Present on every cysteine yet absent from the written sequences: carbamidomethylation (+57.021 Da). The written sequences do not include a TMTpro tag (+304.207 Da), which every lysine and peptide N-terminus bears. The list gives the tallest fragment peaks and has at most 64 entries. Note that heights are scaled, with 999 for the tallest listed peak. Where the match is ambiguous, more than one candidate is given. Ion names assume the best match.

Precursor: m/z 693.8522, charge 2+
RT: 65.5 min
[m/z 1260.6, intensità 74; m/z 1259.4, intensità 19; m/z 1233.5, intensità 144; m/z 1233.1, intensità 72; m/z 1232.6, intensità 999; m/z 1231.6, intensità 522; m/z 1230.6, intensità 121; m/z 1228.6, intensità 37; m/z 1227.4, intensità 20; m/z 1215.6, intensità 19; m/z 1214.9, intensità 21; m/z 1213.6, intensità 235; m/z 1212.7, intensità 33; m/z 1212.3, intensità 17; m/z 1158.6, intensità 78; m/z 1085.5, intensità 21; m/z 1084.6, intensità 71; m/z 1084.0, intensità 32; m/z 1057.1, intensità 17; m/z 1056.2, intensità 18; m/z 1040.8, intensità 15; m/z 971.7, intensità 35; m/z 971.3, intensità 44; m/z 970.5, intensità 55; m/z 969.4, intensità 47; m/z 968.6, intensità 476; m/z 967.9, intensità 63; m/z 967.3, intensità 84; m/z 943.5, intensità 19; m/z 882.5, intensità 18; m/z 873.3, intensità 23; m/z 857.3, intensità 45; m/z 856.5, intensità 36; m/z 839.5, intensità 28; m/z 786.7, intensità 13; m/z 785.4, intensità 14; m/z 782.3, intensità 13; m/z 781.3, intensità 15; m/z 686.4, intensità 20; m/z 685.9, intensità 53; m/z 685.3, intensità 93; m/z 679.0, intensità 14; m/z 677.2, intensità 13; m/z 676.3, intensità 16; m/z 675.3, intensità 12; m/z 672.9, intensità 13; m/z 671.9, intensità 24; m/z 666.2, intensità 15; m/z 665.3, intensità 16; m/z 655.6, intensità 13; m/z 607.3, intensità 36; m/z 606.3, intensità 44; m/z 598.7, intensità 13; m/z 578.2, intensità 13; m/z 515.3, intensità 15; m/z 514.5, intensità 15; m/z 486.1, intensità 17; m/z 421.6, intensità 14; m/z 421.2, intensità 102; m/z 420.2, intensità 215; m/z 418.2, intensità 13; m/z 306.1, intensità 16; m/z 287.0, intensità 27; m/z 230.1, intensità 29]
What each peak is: b1 = 420.2; y7 = 967.3; b5 = 970.5; b2 = 606.3; b4 = 856.5; b7 = 1212.7; y2-NH3 = 287.0
Ranked matches:
#1 DWSYNLER (probable, 90%)
Mods: only the fixed ones | Formula: C56[13C]7H92N14[15N]2O19 | Monoisotopic mass: 1385.6900 Da | Error: -0.1 ppm | Matched intensity: 11% | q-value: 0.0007 | Species: Streptomyces formicae | Order not shown by the fragments: S3-Y4, L6-E7

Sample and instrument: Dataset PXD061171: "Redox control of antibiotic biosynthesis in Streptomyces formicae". Organism of origin: Streptomyces formicae. The sample: material: whole-cell biomass; medium: SFM agar; time: 5 days growth. Protease used: trypsin. The instrument in this experiment was Orbitrap Eclipse; ions were fragmented by CID. MS2 resolution: low (0.5 m/z tolerance).